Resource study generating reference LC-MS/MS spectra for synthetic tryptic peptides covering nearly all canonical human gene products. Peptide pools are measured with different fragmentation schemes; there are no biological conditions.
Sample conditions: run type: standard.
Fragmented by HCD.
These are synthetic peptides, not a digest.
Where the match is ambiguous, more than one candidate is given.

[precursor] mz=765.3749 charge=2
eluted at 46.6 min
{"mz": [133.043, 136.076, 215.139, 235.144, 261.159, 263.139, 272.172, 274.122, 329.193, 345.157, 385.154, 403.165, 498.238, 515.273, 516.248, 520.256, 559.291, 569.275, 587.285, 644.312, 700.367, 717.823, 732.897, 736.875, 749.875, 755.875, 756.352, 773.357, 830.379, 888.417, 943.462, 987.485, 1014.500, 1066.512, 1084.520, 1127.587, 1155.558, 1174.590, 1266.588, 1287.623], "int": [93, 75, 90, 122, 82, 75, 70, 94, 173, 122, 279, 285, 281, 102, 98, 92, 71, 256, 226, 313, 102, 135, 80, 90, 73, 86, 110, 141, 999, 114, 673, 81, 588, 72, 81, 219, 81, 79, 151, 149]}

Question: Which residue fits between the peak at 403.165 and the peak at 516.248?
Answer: It works out to 113.083, which fits leucine or isoleucine (L/I) (residue mass 113.084).

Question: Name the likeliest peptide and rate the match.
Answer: ELC[Carbamidomethyl]LALGEEWGPR
Assignment confidence: very strong

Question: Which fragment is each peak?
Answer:
mz,ion
272.172,y2
329.193,y3
515.273,y4
644.312,y5
773.357,y6
830.379,y7
943.462,y8
1014.500,y9
1127.587,y10
1287.623,y11
403.165,b3
516.248,b4
587.285,b5
700.367,b6
385.154,b3-H2O
498.238,b4-H2O
569.275,b5-H2O
215.139,a2
559.291,a5
274.122,internal-LC[Carbamidomethyl]
345.157,internal-C[Carbamidomethyl]LA
133.043,C(cam) immonium

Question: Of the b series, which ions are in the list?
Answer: b3, b4, b5 and b6.

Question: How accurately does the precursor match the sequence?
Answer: Taking 765.3745 as the calculated m/z, the error equals +0.5 ppm.

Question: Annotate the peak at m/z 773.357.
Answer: mz=773.357; ion=y6; description=the last 6 residues (EEWGPR), charge 1+